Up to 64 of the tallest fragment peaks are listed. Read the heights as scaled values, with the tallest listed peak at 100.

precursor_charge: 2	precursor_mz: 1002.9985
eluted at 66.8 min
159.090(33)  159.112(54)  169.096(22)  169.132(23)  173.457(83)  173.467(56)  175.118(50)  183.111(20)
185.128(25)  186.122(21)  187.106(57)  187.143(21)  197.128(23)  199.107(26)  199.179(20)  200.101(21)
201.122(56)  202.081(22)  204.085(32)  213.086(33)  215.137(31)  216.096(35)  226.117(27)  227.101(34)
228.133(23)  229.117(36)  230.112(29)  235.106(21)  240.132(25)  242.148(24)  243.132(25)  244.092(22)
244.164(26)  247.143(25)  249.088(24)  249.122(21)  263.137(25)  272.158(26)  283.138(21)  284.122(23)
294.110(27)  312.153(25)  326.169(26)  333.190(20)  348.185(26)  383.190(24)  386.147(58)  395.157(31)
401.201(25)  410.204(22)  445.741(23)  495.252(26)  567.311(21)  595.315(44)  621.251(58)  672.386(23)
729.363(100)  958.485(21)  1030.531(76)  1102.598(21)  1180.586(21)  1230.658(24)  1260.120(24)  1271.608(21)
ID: SVVDMNEGALFLPHFNSK
Confidence in the match: 0.90
Next best: none in contention
PTMs: none
Molecular formula: C90H137N23O27S
Theoretical neutral mass: 2003.9775 Da
Mass error: +2.5 ppm
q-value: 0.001
Order taken from the database: S1-V2, V3-D4, M5-E7, G8-A9, L10-L12, P13-H14, N16-K18
Interpreted peaks:
159.112,a2
169.096,b2-H2O
187.106,b2
348.185,y3
383.190,b4-H2O
401.201,b4
495.252,y4
729.363,y6
1102.598,y9
1230.658,y11

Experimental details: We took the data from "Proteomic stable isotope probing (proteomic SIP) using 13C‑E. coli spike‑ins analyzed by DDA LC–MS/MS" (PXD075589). Proteins were subjected to digestion with trypsin. Tandem mass spectra were obtained on Orbitrap Fusion by means of HCD fragmentation.